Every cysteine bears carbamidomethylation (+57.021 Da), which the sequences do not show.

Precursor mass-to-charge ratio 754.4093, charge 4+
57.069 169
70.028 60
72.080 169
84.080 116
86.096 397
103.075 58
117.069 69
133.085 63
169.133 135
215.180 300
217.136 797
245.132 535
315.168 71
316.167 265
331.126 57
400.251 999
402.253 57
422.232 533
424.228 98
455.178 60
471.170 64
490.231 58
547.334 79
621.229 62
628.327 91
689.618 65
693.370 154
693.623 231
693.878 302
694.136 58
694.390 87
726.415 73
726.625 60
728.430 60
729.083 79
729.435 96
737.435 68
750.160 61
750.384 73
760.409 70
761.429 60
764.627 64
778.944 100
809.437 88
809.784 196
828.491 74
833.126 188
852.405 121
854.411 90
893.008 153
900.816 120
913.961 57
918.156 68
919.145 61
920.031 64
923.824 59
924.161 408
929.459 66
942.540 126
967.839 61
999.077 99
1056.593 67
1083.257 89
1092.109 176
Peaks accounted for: 547.334 [y4]; 761.429 [y6]; 778.944 [y14++]; 828.491 [y15++]; 893.008 [y16++]; 942.540 [y17++]; 999.077 [y18++]; 1056.593 [y19++]; 1092.109 [y20++]; 809.437 [y23+++]; 833.126 [y24+++]; 923.824 [y27+++]; 245.132 [b2]; 316.167 [b3]; 217.136 [a2]; 72.080 [imm V]; 84.080 [imm K-NH3]; 86.096 [imm L/I]; 924.161 [y27+++ M+1]
Assignment: LMANSAGSVADLVEVGIRVEGLADVIMKR picked at isotope +1
How sure: 65%
Alternative assignments: LMAN(deam)SAGSVADLVEVGIRVEGLADVIMKR - 20%
Deamidation and a 13C precursor both add about 1 Da.

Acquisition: Protein cleavage by trypsin. These are CID spectra.